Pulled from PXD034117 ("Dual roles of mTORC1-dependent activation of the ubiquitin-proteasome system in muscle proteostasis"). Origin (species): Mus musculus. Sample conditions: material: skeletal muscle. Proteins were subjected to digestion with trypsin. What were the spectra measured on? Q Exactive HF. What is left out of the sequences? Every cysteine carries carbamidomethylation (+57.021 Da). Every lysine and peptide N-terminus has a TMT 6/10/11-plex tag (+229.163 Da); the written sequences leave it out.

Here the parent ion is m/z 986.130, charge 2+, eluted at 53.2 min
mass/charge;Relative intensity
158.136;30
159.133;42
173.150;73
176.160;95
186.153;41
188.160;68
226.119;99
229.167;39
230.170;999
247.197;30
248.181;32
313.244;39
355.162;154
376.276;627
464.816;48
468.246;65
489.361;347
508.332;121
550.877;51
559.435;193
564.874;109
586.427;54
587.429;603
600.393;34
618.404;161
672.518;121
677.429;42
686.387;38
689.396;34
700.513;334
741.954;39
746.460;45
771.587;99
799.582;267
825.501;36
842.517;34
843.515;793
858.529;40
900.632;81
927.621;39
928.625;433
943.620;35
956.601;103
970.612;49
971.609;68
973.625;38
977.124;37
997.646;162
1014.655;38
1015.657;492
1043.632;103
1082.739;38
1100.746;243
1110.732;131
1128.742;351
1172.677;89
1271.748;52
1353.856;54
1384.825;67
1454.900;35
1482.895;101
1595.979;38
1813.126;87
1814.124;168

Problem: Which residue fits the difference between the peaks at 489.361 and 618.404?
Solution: Peak-to-peak difference 129.043; matches glutamate (E), residue mass 129.043.

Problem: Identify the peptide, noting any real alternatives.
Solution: KLVESLPQEIK [0.99]

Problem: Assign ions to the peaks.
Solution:
- 376.276: y1
- 489.361: y2
- 618.404: y3
- 746.460: y4
- 843.515: y5
- 956.601: y6
- 1043.632: y7
- 1172.677: y8
- 1271.748: y9
- 1384.825: y10
- 587.429: b1
- 700.513: b2
- 799.582: b3
- 928.625: b4
- 1015.657: b5
- 508.332: b5++
- 1128.742: b6
- 564.874: b6++
- 1353.856: b8
- 677.429: b8++
- 1482.895: b9
- 741.954: b9++
- 1595.979: b10
- 600.393: y3-H2O
- 825.501: y5-H2O
- 997.646: b5-H2O
- 1110.732: b6-H2O
- 559.435: a1
- 672.518: a2
- 771.587: a3
- 900.632: a4
- 1100.746: a6
- 1454.900: a9
- 977.124: parent-H2O++
- 226.119: PQ internal
- 355.162: PQE internal
- 468.246: LPQE internal
- 230.170: tag ion